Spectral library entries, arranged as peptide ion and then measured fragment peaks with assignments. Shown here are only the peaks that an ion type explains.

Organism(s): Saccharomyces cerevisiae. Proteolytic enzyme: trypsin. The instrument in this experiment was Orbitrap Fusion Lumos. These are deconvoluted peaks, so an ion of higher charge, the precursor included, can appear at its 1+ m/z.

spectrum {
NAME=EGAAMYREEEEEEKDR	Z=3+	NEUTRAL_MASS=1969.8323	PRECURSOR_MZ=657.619
Peak m/z;rel_int (%);ion
1511.663;100;y11
1642.703;89;y12
1713.738;88;y13
921.404;54;y15++
892.893;42;y14++
311.136;24;b4-H2O
674.801;20;y10++
805.372;19;y6
1148.468;16;b10-H2O
547.284;15;y4
403.189;15;y6++
258.108;14;b3
187.071;14;b2
}
Confidence: near certain, 99%

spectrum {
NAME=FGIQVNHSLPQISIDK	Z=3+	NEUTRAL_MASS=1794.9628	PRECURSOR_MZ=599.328
Peak m/z;rel_int (%);ion
800.452;100;y7
1648.904;72;y15
1461.778;42;y13-NH3
400.730;38;y7++
1478.795;35;y13
226.118;26;int PQ
1000.570;25;y9
262.139;22;y2
575.342;21;y5
462.256;20;y4
730.898;16;y13-H2O++
703.403;16;y6
996.526;15;b9
426.237;14;int SLPQ
205.097;14;b2
883.443;13;b8
626.335;11;y11++
298.177;10;int SLP
}
Confidence: near certain, 99%

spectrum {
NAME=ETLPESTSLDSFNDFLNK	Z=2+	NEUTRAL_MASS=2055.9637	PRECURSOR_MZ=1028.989
Peak m/z;rel_int (%);ion
1713.801;100;y15
1487.705;51;y13
1299.623;45;y11
1099.508;43;y9
227.103;40;int PE
984.481;36;y8
213.087;33;b2-H2O
1400.672;31;y12
261.156;26;y2
1212.593;24;y10
314.135;22;int PES
199.108;21;int PE-CO
1695.791;18;y15-H2O
521.309;16;y4
1616.747;16;y14
750.380;13;y6
231.098;13;b2
897.447;10;y7
374.240;10;y3
296.125;9;int PES-H2O
326.171;8;b3-H2O
244.129;8;y2-NH3
636.337;7;y5
1696.770;6;y15-NH3
203.103;6;a2
552.266;5;b5-H2O
377.146;5;int FND
1598.732;5;y14-H2O
415.182;5;int PEST
913.949;4;y16++
1470.677;4;y13-NH3
344.183;4;b3
211.144;4;int LP
464.181;4;int DSFN
502.214;3;int PESTS
1469.687;3;y13-H2O
340.187;3;int LPE
1382.655;3;y12-H2O
}
Confidence: near certain, 99%

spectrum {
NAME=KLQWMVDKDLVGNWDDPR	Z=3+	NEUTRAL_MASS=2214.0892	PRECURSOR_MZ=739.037
Peak m/z;rel_int (%);ion
272.172;100;y2
859.370;24;y7
1943.934;17;b16
1144.584;12;b9
958.440;10;y8
1356.735;8;b11
1257.669;7;b10
901.460;6;b7
786.435;6;b6
1926.910;5;b16-NH3
1186.551;4;y10
370.246;4;b3
1328.741;4;a11
687.366;4;b5
1071.522;3;y9
1229.672;3;a10
255.146;3;y2-NH3
802.349;3;y6
688.305;3;y5
1956.901;3;y16-NH3
1029.556;2;b8
556.326;2;b4
242.187;2;b2
352.235;2;b3-H2O
2086.991;2;y17
315.146;2;int QW
1126.567;2;b9-H2O
242.150;2;int LQ
1413.756;2;b12
1527.798;2;b13
254.162;2;y2-H2O
563.792;2;b9-H2O++
417.141;2;int WDD
1845.864;2;y15
}
Confidence: near certain, 99%